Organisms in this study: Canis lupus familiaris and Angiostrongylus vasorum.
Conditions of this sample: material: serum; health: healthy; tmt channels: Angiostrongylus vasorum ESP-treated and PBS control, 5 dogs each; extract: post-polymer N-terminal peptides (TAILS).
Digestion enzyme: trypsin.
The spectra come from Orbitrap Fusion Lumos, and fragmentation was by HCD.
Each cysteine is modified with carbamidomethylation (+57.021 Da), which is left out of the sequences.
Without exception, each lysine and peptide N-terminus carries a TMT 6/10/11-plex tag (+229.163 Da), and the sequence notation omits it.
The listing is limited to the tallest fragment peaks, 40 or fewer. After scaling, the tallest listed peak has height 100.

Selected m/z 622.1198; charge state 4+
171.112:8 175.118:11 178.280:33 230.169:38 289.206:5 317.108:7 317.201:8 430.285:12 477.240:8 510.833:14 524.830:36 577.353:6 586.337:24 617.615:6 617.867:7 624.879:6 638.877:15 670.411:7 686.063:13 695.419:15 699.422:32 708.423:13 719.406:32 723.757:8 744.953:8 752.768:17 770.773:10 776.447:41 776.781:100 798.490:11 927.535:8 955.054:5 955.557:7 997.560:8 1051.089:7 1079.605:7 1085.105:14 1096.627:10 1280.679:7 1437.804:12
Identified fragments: whole tag 230.169, b6++ 524.830, y11++ 719.406, b8++ 638.877, b9++ 695.419, b14+++ 708.423, y15+++ 686.063, b2+ 430.285, y11+ 1437.804, y1+ 175.118, y8+ 1096.627, y7+ 997.560, y16+++ 723.757, b10++ 744.953, y5+ 477.240, b1+ 317.201, precursor-NH3++++ 617.867, y14++ isotope 955.557, y8-NH3+ 1079.605, b12+++ 670.411, b3+ 577.353, precursor-H2O++++ 617.615, y14++ 955.054, a1+ 289.206
Peptide matches: {"SLFGGKPMIVYKGGTSR": "99%"}
Modifications: only the fixed ones; Formula: C105[13C]12H192N25[15N]3O28S; Bonds covered: 10 of 16; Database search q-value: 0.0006; Measured neutral mass: 2484.450 Da; Termini: one end was not made by the enzyme; Order taken from the database: G4-K6, P7-M8, Y11-K12, T15-S16